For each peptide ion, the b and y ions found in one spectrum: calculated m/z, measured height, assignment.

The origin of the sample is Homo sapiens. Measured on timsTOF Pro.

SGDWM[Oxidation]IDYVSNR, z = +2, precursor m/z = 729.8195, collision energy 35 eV
[
(376.194,314) y3
(446.167,92) b4
(475.262,999) y4
(593.202,444) b5
(638.326,342) y5
(753.353,250) y6
(866.437,185) y7
(984.377,500) b8
(1013.472,611) y8
]

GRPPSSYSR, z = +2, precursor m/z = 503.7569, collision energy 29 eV
[
(214.130,725) b2
(512.246,999) y4
(599.278,809) y5
(696.331,285) y6
(793.384,595) y7
]

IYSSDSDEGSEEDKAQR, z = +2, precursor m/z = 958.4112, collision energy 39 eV
[
(277.155,615) b2
(303.178,330) y2
(374.215,999) y3
(502.310,799) y4
(566.246,707) b5
(617.337,584) y5
(653.278,353) b6
(746.379,438) y6
(768.305,184) b7
(875.422,377) y7
(897.347,353) b8
(962.454,400) y8
(1019.475,645) y9
(1148.518,300) y10
(1263.545,530) y11
(1350.577,161) y12
(1465.604,215) y13
(1552.636,353) y14
]